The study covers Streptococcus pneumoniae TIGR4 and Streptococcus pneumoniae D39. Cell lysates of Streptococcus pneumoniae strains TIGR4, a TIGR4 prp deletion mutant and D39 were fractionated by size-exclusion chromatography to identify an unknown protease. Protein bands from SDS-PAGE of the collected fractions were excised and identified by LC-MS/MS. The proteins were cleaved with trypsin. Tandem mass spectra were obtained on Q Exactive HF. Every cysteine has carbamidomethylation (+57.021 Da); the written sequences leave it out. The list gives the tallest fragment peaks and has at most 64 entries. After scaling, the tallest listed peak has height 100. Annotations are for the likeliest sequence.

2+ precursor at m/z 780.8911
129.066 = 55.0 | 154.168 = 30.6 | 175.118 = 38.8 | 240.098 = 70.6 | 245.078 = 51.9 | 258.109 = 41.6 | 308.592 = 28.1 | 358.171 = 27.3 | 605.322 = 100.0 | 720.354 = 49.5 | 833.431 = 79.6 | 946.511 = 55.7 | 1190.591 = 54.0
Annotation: 605.322 [y5]; 833.431 [y7]; 240.098 [b2-H2O]; 946.511 [y8]; 1190.591 [y10]; 245.078 [internal DE]; 720.354 [y6]; 258.109 [b2]; 175.118 [y1]
Suggested sequence: EQLDEILDTLTDR
Confidence in the match: 99%
Calculated mass: 1559.7679 Da
Backbone bonds with an ion: 7 of 12
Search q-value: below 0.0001
From protein: RNA polymerase sigma factor SigA (sigA, P0A4I9)
Protein positions: 298-310
Protein's organism: Streptococcus pneumoniae
Residues whose order the peaks leave open: E1-Q2, D4-E5, T9-D12